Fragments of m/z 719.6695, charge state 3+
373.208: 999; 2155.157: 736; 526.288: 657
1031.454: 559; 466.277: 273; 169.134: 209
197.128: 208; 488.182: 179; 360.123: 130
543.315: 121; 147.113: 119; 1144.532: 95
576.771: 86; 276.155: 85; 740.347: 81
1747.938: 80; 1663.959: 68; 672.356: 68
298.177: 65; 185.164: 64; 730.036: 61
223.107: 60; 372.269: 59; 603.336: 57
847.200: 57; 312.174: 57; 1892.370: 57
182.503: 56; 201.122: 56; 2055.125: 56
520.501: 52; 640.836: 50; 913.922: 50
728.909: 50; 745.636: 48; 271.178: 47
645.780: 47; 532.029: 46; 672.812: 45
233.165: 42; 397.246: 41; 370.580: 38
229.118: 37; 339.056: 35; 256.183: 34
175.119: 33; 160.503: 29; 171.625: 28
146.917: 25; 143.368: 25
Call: PVTVEPM[+15.9949]DQLDDEEGLPEK
How sure: strong
Chemical formula: C91H145N21O37S
Calculated monoisotopic mass: 2155.9831 Da
Bond coverage: 11 of 18
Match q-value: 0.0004
Source protein: Non-POU domain-containing octamer-binding protein (Nono, Q99K48)
Protein's organism: Mus musculus
Stretches of unproven order: P1-V2, P6-Q9, D11-E13, G15-L16
Marked peaks:
y3	373.208
b5	526.288
y9	1031.454
a2	169.134
b2	197.128
PM[+15.9949]DQ internal	488.182
PM[+15.9949]D internal	360.123
y5	543.315
y1	147.113
y10	1144.532
y2	276.155
y6	672.356
b3	298.177
VT internal	201.122
b4	397.246
VE internal	229.118

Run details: Source species: Mus musculus. Protein digestion was performed with trypsin. Acquired on Q Exactive HF. Peaks come from MaxQuant's processed lists, in which most multiply charged fragments are given as 1+.